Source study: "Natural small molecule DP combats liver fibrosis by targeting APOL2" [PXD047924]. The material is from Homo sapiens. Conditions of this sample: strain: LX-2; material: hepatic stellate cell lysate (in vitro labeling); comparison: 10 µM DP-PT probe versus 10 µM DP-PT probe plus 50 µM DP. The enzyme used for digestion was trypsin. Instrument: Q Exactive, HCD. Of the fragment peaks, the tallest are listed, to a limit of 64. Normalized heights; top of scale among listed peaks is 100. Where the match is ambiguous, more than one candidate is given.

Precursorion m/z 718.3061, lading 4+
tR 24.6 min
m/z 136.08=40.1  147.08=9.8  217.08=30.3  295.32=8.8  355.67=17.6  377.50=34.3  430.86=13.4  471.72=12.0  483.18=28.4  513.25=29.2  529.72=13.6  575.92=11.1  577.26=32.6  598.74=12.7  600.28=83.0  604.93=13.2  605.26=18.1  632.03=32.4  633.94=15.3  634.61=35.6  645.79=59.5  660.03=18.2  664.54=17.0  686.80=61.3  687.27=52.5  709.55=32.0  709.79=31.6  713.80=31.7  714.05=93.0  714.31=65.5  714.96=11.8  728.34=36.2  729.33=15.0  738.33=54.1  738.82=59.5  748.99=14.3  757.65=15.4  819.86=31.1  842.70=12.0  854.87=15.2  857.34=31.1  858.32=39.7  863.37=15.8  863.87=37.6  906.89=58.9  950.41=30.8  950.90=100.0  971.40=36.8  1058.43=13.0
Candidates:
1) SEQ[Deamidated]HGSSSGLSSSYGQHGSGSHQSSGHGR - good, 85%
Mods: deamidation on Q3; Chemical formula: C112H168N42O48; Monoisotopic mass: 2869.1996 Da; Error: -1.5 ppm; Matched intensity: 67%; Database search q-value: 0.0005
What each peak is: 136.08 imm Y | 217.08 b2+ | 355.67 y7-H2O++ | 430.86 y13+++ | 483.18 b4+ | 513.25 y5+ | 529.72 b11++ | 575.92 y17+++ | 577.26 y12++ | 600.28 y6+ | 604.93 y18+++ | 605.26 y18+++ 13C | 632.03 y26++++ | 633.94 y19+++ | 645.79 y13++ | 713.80 precursor-H2O++++ | 714.05 precursor-NH3++++ | 714.31 precursor-NH3++++ 13C | 714.96 b22+++ | 728.34 y7+ | 729.33 y15-H2O++ | 738.33 y15++ | 738.82 y15++ 13C | 757.65 b23+++ | 819.86 y16++ | 854.87 y17-NH3++ | 858.32 b9+ | 863.37 y17++ | 906.89 y18++ | 950.41 y19++ | 971.40 b10+ | 1058.43 b11+